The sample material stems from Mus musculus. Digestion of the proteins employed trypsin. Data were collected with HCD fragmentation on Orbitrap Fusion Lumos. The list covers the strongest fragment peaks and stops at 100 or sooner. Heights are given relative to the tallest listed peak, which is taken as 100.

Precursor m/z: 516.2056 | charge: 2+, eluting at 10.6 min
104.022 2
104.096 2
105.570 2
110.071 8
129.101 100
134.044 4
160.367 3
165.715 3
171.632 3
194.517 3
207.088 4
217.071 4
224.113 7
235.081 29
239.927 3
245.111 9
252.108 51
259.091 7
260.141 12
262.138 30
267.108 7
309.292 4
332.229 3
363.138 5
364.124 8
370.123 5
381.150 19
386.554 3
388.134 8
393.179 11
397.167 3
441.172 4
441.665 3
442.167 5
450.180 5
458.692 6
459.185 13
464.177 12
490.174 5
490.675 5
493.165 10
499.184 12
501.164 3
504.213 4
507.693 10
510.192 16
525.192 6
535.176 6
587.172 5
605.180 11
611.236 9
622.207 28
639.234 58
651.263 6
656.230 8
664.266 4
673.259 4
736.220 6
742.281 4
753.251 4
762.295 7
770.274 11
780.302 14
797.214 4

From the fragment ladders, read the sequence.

From precursor m/z 516.2056 and charge 2+, the neutral mass comes to 1030.397 Da.

y ions read from the C-terminal end; the starting point is water plus a proton (19.018):
y1 134.044: +115.026 = D
y2 262.138: +128.094 = K
y3 393.179: +131.041 = M
y5 651.263: +258.084 = possibly E + E
y6 780.302: +129.039 = E
Spacing between the final y ion and MH+: 251.10 = a gap that fits H + N (order open)

The b ions, taken from the N-terminus, build up from a proton (1.007):
b2 252.108: +251.101 = a gap that fits H + N (order open)
b3 381.150: +129.042 = E
b4 510.192: +129.042 = E
b5 639.234: +129.042 = E
b6 770.274: +131.040 = M
End of the b ladder to MH+ - H2O: 243.12 = a gap that fits D + K, or G + W, or R + S (order open)

What the steps support is <251.101>EEEMKD; they leave the rest open.

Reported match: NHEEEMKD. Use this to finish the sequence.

- NH: calculated 251.102, observed 251.101
The whole peptide comes to 1030.403 Da, against 1030.397 measured.

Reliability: confident, 99%
Ion assignments: 110.071 is imm H | 134.044 is y1 | 224.113 is a2 | 235.081 is b2-NH3 | 245.111 is y2-NH3 | 252.108 is b2 | 259.091 is internal EE | 260.141 is internal MK | 262.138 is y2 | 267.108 is internal HE | 363.138 is b3-H2O | 364.124 is b3-NH3 | 370.123 is internal EEE-H2O | 381.150 is b3 | 388.134 is internal EEE | 393.179 is y3 | 441.172 is b7-NH3++ | 450.180 is y7-H2O++ | 459.185 is y7++ | 493.165 is b4-NH3 | 504.213 is y4-H2O | 507.693 is precursor-NH3++ | 510.192 is b4 | 525.192 is internal HEEE | 611.236 is a5 | 622.207 is b5-NH3 | 639.234 is b5 | 651.263 is y5 | 742.281 is a6 | 753.251 is b6-NH3 | 762.295 is y6-H2O | 770.274 is b6 | 780.302 is y6